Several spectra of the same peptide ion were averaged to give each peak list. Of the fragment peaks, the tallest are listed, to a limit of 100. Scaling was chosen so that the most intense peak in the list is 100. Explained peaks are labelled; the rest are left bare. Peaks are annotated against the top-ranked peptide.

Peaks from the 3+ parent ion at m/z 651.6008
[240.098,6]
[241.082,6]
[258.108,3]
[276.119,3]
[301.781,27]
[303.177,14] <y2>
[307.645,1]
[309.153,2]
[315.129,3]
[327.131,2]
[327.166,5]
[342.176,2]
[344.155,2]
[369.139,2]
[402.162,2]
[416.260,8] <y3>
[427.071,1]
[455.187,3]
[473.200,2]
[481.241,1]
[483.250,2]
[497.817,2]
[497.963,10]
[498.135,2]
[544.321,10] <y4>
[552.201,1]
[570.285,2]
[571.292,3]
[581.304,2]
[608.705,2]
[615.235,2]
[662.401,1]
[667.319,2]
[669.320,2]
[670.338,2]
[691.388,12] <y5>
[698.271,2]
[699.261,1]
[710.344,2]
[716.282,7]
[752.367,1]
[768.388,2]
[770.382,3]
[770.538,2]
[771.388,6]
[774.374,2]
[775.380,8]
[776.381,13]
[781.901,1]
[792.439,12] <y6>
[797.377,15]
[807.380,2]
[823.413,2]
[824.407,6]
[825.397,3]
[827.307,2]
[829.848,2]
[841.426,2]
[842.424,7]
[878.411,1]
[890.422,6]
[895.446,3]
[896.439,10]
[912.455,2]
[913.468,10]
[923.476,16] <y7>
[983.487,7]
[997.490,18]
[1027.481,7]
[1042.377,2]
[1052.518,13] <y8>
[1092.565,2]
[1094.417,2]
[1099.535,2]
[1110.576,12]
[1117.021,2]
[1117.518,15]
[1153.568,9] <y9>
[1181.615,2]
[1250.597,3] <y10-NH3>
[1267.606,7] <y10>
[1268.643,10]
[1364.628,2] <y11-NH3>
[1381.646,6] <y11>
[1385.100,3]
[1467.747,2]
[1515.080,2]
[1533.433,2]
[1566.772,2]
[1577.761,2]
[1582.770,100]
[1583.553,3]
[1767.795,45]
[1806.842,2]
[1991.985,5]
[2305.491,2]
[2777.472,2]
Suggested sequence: M(+15.99)S(+79.97)EQNNTEMTFQIQR
Estimated confidence: 99%
Other possibilities: none
Modifications: oxidation on M1 and phosphorylation on S2 | Chemical formula: C75H122N23O32PS2 | Theoretical neutral mass: 1951.7805 Da | Backbone bonds with an ion: 10 of 14 | Protein match: Protein-export protein SecB (secB, P0AG86) | Position in protein: 1-15 | Organism: Escherichia coli

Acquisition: Sample from Escherichia coli. Fragmentation was carried out by HCD.